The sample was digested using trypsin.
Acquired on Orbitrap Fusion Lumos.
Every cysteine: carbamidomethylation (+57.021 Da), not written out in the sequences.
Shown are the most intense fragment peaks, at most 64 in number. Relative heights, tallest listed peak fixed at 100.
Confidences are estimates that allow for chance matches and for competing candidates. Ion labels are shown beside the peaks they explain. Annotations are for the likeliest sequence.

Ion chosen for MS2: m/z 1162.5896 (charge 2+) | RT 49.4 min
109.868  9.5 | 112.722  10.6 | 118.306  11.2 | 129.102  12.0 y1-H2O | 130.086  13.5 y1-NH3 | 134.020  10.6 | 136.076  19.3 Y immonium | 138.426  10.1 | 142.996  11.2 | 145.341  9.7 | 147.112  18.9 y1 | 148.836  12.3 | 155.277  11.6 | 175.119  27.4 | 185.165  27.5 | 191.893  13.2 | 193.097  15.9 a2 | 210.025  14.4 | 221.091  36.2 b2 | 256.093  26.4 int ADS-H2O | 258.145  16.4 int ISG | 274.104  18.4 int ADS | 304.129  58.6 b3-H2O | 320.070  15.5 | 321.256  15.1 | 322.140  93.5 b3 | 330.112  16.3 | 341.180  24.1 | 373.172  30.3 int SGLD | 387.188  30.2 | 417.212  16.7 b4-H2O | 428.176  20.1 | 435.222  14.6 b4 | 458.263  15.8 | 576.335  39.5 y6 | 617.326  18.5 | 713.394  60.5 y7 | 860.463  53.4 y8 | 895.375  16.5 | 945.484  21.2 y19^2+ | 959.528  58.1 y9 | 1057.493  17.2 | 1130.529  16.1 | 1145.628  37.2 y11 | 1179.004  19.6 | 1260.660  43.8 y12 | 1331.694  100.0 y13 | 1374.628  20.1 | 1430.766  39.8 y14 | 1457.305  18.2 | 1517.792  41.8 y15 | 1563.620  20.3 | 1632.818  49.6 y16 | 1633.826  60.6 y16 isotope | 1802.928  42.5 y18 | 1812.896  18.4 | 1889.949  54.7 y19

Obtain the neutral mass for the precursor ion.
2323.165 Da; that is (m/z − 1.00728) times 2.

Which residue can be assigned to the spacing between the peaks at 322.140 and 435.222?
The gap is 113.082, which matches leucine or isoleucine (L/I), residue mass 113.084.

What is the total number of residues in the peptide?
Residues: 23.

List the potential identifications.
GYTISGLDSVADSVVFHSGTALK
Reliability: 99%

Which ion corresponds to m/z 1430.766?
m/z 1430.766 represents y14, namely the last 14 residues (VADSVVFHSGTALK), charge 1+.

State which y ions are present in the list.
y1, y6, y7, y8, y9, y11, y12, y13, y14, y15, y16, y18 and y19.

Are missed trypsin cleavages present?
Missed sites: 0.